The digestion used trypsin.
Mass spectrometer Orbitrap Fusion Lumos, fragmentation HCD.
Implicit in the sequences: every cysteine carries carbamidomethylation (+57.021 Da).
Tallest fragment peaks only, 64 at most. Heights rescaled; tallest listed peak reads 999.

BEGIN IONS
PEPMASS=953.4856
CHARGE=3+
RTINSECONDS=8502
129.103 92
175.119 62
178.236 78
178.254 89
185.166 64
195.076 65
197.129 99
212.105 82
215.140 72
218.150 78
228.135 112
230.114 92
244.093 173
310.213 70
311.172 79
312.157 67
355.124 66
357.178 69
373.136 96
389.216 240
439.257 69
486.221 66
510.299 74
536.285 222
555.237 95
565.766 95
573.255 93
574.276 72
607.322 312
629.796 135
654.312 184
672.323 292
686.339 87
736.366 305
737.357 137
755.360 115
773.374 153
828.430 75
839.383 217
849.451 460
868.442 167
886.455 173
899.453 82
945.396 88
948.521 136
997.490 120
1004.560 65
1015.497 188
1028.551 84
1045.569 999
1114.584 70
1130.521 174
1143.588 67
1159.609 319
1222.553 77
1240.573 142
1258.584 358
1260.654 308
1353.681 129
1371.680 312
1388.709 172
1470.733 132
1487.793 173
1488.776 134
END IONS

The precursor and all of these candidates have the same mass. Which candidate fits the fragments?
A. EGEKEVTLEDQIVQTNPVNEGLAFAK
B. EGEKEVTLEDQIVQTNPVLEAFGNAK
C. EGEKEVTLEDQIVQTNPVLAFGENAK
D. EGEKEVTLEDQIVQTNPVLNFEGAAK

Candidate B, EGEKEVTLEDQIVQTNPVLEAFGNAK. b and y ions with a match: 21 for A, 24 for B, 22 for C and 22 for D.

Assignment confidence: very strong
Labelled peaks:
* 129.103 = y1-H2O
* 197.129 = int PV
* 212.105 = int NP
* 215.140 = int TL
* 218.150 = y2
* 228.135 = int VQ
* 230.114 = int QT
* 244.093 = int DQ
* 310.213 = int PVL
* 311.172 = int NPV
* 355.124 = int EDQ-H2O
* 357.178 = int DQI
* 373.136 = int EDQ
* 389.216 = y4
* 439.257 = int PVLE
* 486.221 = int LEDQ
* 536.285 = y5
* 555.237 = b5-H2O
* 565.766 = b10++
* 573.255 = b5
* 607.322 = y6
* 629.796 = b11++
* 654.312 = b6-H2O
* 672.323 = b6
* 686.339 = b12++
* 736.366 = y7
* 755.360 = b7-H2O
* 773.374 = b7
* 849.451 = y8
* 868.442 = b8-H2O
* 886.455 = b8
* 948.521 = y9
* 997.490 = b9-H2O
* 1015.497 = b9
* 1028.551 = y10-NH3
* 1045.569 = y10
* 1130.521 = b10
* 1159.609 = y11
* 1240.573 = b11-H2O
* 1258.584 = b11
* 1260.654 = y12
* 1371.680 = b12
* 1388.709 = y13
* 1470.733 = b13
* 1487.793 = y14